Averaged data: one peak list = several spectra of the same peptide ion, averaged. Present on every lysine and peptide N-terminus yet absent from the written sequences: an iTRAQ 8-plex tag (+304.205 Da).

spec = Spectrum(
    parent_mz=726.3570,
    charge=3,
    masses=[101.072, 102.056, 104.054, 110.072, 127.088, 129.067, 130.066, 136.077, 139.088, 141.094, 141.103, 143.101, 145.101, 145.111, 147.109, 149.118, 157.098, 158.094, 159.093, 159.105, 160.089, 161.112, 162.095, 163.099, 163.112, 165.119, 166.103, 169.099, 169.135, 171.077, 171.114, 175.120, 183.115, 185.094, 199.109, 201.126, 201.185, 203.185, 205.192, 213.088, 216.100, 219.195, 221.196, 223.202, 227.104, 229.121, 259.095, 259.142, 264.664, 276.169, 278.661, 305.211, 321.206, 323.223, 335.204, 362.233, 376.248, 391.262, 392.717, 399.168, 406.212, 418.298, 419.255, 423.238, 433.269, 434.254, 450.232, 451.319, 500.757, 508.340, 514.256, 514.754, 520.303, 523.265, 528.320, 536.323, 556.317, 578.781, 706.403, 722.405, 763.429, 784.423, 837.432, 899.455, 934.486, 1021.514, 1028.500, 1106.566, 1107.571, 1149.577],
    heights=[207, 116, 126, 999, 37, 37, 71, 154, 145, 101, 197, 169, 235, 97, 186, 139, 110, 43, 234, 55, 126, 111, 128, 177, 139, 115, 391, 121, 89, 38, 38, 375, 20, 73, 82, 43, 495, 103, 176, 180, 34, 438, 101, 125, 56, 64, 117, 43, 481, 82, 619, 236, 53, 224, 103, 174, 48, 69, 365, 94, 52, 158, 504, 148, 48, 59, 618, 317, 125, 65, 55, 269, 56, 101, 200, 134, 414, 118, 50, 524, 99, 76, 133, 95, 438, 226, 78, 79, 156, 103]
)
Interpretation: GGHLDDEQSPDWLFTR
Confidence: 99%
Competing matches: none in contention
Mods: only the fixed ones; Monoisotopic mass: 2176.0492 Da; Bond coverage: 15 of 15; Order not fixed by the main ion series: none
Labelled peaks: immonium Q 101.072, immonium E 102.056, immonium H 110.072, int(SP-CO) 157.098, y(1)-NH3 158.094, immonium W 159.093, y(1) 175.120, int(SP) 185.094, int(LD-CO) 201.126, int(PD) 213.088, int(QS) 216.100, int(LD) 229.121, y(2)-NH3 259.142, y(2) 276.169, b(3)^2 278.661, cleaved tag 305.211, b(4)^2 335.204, b(1) 362.233, a(2) 391.262, b(5)^2 392.717, int(PDW) 399.168, y(3)-NH3 406.212, b(2) 419.255, y(3) 423.238, b(6)^2 450.232, b(7)^2 514.754, a(3) 528.320, y(4) 536.323, b(3) 556.317, b(8)^2 578.781, y(5) 722.405, b(5) 784.423, y(6) 837.432, b(6) 899.455, y(7) 934.486, y(8) 1021.514, b(7) 1028.500, y(9) 1149.577

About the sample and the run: Origin (species): Escherichia coli. Fragmentation by HCD.